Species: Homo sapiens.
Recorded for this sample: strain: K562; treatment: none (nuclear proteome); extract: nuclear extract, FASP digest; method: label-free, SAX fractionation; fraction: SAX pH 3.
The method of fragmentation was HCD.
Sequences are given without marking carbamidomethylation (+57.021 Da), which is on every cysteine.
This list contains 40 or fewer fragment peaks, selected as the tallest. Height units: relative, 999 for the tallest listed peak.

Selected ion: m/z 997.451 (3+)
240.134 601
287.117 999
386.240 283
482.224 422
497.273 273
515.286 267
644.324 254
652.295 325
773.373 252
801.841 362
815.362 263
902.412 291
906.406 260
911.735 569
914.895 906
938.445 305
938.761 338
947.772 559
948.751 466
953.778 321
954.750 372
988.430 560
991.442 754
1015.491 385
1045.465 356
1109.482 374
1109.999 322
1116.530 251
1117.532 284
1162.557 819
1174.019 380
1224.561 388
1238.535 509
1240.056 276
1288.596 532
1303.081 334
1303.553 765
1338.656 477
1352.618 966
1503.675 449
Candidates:
1. KEKEEEELFPESERPEMLSEQEHM [fairly confident]
Chemical formula: C126H196N32O48S2
Source protein: Poly(U)-binding-splicing factor PUF60 (PUF60, Q9UHX1)
Species: Homo sapiens
Precursor neutral mass: 2989.331 Da
Order not shown by the fragments: P10-E11, S12-E22, H23-M24
Explained peaks: b2-H2O 240.134, y2 287.117, b3 386.240, b4-H2O 497.273, b4 515.286, b5 644.324, b6 773.373, y13++ 801.841, b7 902.412, y22+++ 911.735, y15++ 914.895, y23+++ 954.750, y16++ 988.430, precursor-H2O+++ 991.442, b8 1015.491, y18++ 1109.482, b9 1162.557, y19++ 1174.019, y20++ 1238.535, y21++ 1303.081, b22++ 1352.618